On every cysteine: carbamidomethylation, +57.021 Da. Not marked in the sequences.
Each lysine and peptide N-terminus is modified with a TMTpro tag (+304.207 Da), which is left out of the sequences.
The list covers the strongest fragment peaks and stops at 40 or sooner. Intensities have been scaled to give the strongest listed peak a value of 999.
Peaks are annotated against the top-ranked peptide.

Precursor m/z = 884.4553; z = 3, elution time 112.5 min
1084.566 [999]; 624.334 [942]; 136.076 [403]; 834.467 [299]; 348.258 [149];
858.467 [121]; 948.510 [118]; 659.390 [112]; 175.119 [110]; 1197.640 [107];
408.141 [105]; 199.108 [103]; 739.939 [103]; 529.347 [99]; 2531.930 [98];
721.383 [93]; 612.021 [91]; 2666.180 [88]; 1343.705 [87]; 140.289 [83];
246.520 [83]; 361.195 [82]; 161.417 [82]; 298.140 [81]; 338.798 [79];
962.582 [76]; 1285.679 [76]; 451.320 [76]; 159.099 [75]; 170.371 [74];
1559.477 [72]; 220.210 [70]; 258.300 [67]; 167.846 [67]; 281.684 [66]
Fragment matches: 175.119 = y1 +R | 529.347 = y5 | 858.467 = y8 +AEE | 1084.566 = y10 +PE | 1197.640 = y11 +I | 624.334 = b3 +FGD | 721.383 = b4 +P | 834.467 = b5 +L | 948.510 = b6 +N | 298.140 = int. PEA | 408.141 = int. YED | 136.076 = imm. Y
Ranked matches:
#1 FGDPLNYEDVIPEAEEAGIIR (highly likely)
Modifications: only the fixed ones
Theoretical neutral mass: 2650.3451 Da
Error: -0.4 ppm
Cleavages seen: 9 of 20
Neutral mass: 2650.344 Da
Order taken from the database: F1-D3, Y7-V10, P12-E13, A14-E16, A17-I20

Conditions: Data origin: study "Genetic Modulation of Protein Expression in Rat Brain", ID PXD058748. Sample: Rattus norvegicus. Sample details: material: whole brain. The sample was digested using trypsin. Measured on Orbitrap Fusion (HCD).